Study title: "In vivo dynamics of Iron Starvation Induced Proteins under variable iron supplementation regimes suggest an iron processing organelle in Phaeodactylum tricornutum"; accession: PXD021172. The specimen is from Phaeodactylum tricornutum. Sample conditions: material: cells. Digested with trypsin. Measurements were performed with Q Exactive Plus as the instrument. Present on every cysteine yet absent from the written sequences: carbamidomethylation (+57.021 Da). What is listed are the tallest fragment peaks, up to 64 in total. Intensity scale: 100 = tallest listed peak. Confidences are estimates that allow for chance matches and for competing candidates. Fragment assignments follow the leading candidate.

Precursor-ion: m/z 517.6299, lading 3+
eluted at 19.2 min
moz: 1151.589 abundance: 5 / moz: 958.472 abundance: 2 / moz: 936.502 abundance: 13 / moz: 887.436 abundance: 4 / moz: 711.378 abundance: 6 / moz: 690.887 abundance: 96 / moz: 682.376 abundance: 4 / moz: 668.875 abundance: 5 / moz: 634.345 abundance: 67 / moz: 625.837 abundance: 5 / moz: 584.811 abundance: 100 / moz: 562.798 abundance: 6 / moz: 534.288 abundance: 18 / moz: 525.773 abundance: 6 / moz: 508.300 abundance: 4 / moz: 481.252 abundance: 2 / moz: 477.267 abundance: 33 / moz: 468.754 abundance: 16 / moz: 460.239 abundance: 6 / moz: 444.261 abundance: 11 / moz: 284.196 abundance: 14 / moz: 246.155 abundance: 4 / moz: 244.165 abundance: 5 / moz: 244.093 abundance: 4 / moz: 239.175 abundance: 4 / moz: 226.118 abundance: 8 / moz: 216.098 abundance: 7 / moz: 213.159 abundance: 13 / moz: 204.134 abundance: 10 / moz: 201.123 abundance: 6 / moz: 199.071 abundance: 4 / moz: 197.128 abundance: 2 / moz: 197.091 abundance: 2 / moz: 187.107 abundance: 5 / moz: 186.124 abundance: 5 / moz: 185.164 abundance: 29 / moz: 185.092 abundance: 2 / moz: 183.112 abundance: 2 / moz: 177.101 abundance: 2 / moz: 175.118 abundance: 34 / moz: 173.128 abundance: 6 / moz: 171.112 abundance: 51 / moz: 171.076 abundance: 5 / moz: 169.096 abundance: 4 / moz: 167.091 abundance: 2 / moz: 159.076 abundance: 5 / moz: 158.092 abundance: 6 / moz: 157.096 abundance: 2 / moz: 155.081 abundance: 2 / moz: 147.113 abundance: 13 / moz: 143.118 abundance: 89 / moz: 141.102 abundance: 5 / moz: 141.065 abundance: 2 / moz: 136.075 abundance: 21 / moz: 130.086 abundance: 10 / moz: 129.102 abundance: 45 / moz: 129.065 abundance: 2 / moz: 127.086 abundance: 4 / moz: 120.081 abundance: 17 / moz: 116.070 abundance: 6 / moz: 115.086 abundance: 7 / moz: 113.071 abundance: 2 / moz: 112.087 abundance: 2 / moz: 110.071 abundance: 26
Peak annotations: 175.12 y1 +R, 246.16 y2 +A, 477.27 y8^2+, 534.29 y9^2+ +N, 584.81 y10^2+ +T, 634.35 y11^2+ +V, 690.89 y12^2+ +L, 171.11 b2 +AV, 284.20 b3 +L, 158.09 y1-NH3, 936.50 y8-NH3, 468.75 y8-NH3^2+, 525.77 y9-NH3^2+, 1151.59 y10-NH3, 625.84 y11-NH3^2+, 682.38 y12-NH3^2+, 143.12 a2, 173.13 VT-CO internal, 183.11 VT-H2O internal, 185.16 VL-CO internal, 201.12 VT internal, 213.16 VL internal, 216.10 TN internal, 226.12 PQ internal, 112.09 Imm-R-NH3
Peptide matches: {"AVLVTNPQQRPTAR": "99%"}
Mods: none; Theoretical neutral mass: 1549.8689 Da; Precursor error: -0.6 ppm; Explained intensity: 70%; Bonds covered: 7 of 13; From protein: Protein kinase domain-containing protein (PTTT1_LOCUS23417, A0A8J9SW98); Species: Phaeodactylum tricornutum; Precursor neutral mass: 1549.868 Da